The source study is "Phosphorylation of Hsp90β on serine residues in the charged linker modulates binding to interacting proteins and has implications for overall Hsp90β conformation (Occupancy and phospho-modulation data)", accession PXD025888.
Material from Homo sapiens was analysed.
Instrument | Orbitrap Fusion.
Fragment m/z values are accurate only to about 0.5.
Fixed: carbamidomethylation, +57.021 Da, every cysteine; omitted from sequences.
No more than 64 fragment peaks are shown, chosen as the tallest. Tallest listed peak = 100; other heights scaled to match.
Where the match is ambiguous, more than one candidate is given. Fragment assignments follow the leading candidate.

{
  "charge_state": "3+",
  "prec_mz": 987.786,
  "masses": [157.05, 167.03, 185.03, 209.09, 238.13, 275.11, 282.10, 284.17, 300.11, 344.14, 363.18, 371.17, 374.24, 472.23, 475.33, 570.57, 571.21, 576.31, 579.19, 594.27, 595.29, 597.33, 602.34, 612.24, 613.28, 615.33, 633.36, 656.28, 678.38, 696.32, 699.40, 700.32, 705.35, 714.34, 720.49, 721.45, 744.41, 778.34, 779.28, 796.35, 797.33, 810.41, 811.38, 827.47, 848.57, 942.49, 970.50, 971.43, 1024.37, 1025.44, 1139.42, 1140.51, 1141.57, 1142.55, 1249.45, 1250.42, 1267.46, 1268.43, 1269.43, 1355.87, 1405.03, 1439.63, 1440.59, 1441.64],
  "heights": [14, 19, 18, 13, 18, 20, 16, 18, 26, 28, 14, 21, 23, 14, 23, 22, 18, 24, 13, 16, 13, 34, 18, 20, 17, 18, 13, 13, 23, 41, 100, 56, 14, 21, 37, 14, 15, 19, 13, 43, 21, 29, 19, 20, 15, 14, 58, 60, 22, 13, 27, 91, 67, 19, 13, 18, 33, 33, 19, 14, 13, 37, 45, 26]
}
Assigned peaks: none made
Possible sequences: unidentified